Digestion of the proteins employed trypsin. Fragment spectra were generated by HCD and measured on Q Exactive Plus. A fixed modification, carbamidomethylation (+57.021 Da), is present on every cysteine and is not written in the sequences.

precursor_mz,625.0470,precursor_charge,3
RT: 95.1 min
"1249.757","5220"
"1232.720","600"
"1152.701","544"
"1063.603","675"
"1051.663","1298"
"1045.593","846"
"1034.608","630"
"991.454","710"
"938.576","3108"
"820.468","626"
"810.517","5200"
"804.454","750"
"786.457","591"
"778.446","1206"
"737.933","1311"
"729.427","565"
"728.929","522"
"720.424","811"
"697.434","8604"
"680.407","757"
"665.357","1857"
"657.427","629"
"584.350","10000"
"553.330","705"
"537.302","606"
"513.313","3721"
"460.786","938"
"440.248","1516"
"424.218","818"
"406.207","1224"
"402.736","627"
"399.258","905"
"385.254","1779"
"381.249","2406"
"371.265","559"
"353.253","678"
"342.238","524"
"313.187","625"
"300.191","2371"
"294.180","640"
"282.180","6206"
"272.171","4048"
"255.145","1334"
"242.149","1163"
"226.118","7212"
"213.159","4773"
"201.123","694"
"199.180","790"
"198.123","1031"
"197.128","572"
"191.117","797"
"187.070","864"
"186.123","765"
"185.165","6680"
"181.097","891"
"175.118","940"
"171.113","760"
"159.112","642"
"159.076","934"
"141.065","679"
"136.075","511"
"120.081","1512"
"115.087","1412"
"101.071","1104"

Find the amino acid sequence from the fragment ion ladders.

The neutral mass is 1872.119 Da for the 3+ precursor at m/z 625.0470.

y series, read from the C-terminus, beginning at water plus a proton (19.018):
y1 175.118: +156.100 = R
y2 272.171: +97.053 = P
y3 385.254: +113.083 = L/I
y4 513.313: +128.059 = Q
y5 584.350: +71.037 = A
y6 697.434: +113.084 = L/I
y7 810.517: +113.083 = L/I
y8 938.576: +128.059 = Q
y9 1051.663: +113.087 = L/I
y10 1152.701: +101.038 = T
y11 1249.757: +97.056 = P
Delta (MH+ - last y): 623.37 = a gap, not read here

The b ions, taken from the N-terminus, build up from a proton (1.007):
b2 213.159: +212.152 = possibly L/I + V (order not shown)
b3 300.191: +87.032 = S
b4 399.258: +99.067 = V
b(n) 1063.603: +664.345 = a gap, not read here

Across the two ladders, b 399.258 to the complement of y 1249.757: 225.12 = possibly P + Q (order not shown)

So far the sequence reads <212.152>SV<225.12>PTLQLLAQLPR, with masses in place of the unread parts. L = Leu or Ile.

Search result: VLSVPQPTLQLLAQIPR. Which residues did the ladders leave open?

The gap of 212.152 is VL, calculated 212.152.
The gap of 225.12 is PQ, calculated 225.111.
Total: 1872.120 Da calculated, 1872.119 Da from the precursor.

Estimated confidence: 0.99
Labelled peaks: 175.118 [y1], 272.171 [y2], 385.254 [y3], 513.313 [y4], 584.350 [y5], 697.434 [y6], 810.517 [y7], 938.576 [y8], 1051.663 [y9], 1152.701 [y10], 1249.757 [y11], 737.933 [y13(2+)], 213.159 [b2], 300.191 [b3], 399.258 [b4], 1063.603 [b10], 255.145 [y2-NH3], 680.407 [y6-NH3], 728.929 [y13-H2O(2+)], 729.427 [y13-NH3(2+)], 282.180 [b3-H2O], 381.249 [b4-H2O], 804.454 [b8-H2O], 1045.593 [b10-H2O], 185.165 [a2], 371.265 [a4], 197.128 [int(VP)], 198.123 [int(PQ-CO)], 201.123 [int(LS)], 226.118 [int(PQ)], 242.149 [int(LQ)], 313.187 [int(LAQ)], 424.218 [int(PQPT)], 440.248 [int(QPTL)], 537.302 [int(PQPTL)], 553.330 [int(PTLQL)], 665.357 [int(PQPTLQ)], 101.071 [imm. Q]